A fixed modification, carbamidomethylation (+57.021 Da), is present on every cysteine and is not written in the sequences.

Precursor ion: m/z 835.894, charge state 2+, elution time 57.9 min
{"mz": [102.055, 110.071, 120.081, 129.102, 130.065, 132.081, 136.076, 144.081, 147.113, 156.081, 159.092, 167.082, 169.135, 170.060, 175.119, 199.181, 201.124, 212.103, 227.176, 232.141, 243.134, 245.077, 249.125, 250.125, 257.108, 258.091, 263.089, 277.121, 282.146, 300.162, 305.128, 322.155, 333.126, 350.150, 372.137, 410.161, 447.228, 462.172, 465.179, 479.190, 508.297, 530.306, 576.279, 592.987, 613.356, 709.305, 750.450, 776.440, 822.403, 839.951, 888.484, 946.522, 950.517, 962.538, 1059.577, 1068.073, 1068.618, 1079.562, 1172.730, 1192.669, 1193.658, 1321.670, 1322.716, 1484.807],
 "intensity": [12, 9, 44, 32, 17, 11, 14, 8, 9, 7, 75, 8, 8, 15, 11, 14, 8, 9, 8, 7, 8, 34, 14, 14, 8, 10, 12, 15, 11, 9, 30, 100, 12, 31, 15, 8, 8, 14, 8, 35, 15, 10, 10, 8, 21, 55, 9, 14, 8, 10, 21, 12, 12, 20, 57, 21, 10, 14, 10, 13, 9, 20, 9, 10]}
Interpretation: WYEIEKIPTTFEN(+0.98) - 99%
Modified residues: deamidation on N13
Chemical formula: C79H111N15O25
Theoretical neutral mass: 1669.7876 Da
Backbone bonds with an ion: 6 of 12
Source protein: Apolipoprotein D (APOD, P05090)
Taxon: Homo sapiens
Peaks accounted for:
322.155 a2
159.092 imm. W
709.305 y6
120.081 imm. F
479.190 b3
245.077 y2-H2O
350.150 b2
1321.670 y11
136.076 imm. Y
102.055 imm. E
263.089 y2
822.403 y7
410.161 y3
447.228 internal PTTF

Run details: Sample species: Homo sapiens. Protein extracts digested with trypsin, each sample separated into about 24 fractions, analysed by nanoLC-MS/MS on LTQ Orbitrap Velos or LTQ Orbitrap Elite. Fragmentation technique: HCD.